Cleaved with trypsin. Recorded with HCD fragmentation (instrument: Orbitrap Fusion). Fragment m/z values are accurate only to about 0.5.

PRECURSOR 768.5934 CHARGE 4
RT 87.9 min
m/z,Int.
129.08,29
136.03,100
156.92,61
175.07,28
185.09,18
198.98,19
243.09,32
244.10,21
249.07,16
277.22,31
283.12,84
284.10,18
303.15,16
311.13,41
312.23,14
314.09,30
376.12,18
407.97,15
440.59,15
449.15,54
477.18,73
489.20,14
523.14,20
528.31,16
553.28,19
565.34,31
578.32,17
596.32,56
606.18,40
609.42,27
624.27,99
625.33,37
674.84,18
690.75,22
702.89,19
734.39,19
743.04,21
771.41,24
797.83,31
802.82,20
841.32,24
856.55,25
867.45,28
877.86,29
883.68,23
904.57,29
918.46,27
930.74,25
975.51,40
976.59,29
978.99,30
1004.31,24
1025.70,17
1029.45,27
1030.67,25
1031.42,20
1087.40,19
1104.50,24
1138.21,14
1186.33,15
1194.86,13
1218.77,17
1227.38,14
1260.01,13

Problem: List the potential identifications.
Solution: YFLEMSDTKDMSEFENEGFFALHQR
Confidence: firm
Alternatives: none in contention

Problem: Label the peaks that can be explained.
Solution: 136.03 = Imm-Y, 175.07 = y1, 277.22 = y4++ or b4++, 283.12 = a2, 303.15 = y2, 311.13 = b2, 553.28 = y4 or b4, 624.27 = y5, 625.33 = y5 M+1, 771.41 = y6, 883.68 = y22+++, 918.46 = y7, 975.51 = y8, 976.59 = y8 M+1, 978.99 = y16++, 1104.50 = y9, 1194.86 = y20++, 1260.01 = b21++ or y21++

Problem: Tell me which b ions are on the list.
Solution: b2.

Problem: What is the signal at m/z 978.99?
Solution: Ion: y16++. m/z: 978.99. Corresponds to the last 16 residues (DMSEFENEGFFALHQR), charge 2+.

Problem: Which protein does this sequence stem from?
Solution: Protein kinase C theta type (Prkcq, Q02111), residues 121 to 145.

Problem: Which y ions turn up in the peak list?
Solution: y1, y2, y5, y6, y7, y8, y9, y16, y20 and y22.